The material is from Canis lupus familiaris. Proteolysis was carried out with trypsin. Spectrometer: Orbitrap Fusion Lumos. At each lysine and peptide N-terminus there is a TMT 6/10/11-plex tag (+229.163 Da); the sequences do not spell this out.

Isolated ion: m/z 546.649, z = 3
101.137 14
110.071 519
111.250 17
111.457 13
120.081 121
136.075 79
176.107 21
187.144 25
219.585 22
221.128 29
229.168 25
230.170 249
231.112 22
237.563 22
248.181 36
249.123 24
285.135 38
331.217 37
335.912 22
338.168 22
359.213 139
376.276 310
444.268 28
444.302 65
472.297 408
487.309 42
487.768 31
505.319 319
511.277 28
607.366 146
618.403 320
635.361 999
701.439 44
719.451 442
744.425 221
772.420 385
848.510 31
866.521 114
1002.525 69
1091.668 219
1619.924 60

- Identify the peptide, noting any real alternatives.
  EIYHFTLEK, very high

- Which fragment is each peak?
  110.071 (H immonium) | 120.081 (F immonium) | 136.075 (Y immonium) | 221.128 (internal FT-CO) | 230.170 (intact tag) | 231.112 (internal FT-H2O) | 249.123 (internal FT) | 285.135 (internal HF) | 331.217 (a1) | 359.213 (b1) | 376.276 (y1) | 444.302 (a2) | 472.297 (b2) | 487.309 (y2-H2O) | 505.319 (y2) | 607.366 (a3) | 618.403 (y3) | 635.361 (b3) | 701.439 (y4-H2O) | 719.451 (y4) | 744.425 (a4) | 772.420 (b4) | 848.510 (y5-H2O) | 866.521 (y5) | 1002.525 (b6-H2O)

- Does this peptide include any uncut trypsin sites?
  None present.

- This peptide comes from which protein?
  COP9 signalosome complex subunit 4 (COPS4, A0A8C0Z5P5), residues 83 to 91.

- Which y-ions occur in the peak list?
  y1, y2, y3, y4 and y5.